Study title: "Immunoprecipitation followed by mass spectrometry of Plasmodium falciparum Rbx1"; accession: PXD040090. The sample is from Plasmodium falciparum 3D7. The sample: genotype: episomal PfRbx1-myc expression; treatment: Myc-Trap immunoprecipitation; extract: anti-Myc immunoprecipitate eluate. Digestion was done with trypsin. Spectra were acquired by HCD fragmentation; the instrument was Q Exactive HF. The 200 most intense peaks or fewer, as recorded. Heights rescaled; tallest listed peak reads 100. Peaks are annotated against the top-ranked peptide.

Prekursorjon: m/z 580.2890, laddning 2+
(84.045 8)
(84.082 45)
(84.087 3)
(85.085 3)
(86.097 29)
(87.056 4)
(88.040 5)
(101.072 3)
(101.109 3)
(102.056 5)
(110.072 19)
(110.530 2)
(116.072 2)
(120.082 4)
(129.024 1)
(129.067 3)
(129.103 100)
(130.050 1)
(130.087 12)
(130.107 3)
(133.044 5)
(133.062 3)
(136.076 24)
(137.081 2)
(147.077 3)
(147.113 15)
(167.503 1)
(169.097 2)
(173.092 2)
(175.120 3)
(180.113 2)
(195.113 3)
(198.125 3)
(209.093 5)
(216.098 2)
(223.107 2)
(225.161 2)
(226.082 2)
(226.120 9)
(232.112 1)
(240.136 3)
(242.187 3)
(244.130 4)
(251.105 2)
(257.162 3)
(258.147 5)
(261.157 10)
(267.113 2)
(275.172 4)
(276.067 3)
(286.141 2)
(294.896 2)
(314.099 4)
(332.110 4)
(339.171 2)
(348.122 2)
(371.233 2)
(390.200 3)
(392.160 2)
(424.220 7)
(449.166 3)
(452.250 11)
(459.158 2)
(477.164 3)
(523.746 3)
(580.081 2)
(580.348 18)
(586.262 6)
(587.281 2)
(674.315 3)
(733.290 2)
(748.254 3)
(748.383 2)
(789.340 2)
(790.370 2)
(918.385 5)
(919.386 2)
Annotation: 84.045 (immonium E-H2O); 84.082 (immonium K-NH3); 85.085 (immonium K-NH3 isotope); 86.097 (immonium L/I); 87.056 (immonium N); 88.040 (immonium D); 101.109 (immonium K); 102.056 (immonium E); 129.103 (y1-H2O); 130.087 (y1-NH3); 130.107 (y1-H2O isotope); 136.076 (immonium Y); 137.081 (immonium Y isotope); 147.113 (y1); 225.161 (b2-NH3); 242.187 (b2); 244.130 (y2-NH3); 261.157 (y2); 314.099 (int EDS-H2O); 332.110 (int EDS); 371.233 (b3); 424.220 (y3); 523.746 (y8++); 587.281 (y4); 674.315 (y5); 789.340 (y6); 918.385 (y7); 919.386 (y7 isotope)
Candidates:
1. LKEDSYYNK 90%
Mods: none
Chemical formula: C52H78N12O18
Monoisotopic mass: 1158.5557 Da
Precursor mass error: +6.7 ppm
Cleavages seen: 8 of 8
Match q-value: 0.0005
Order not fixed by the main ion series: none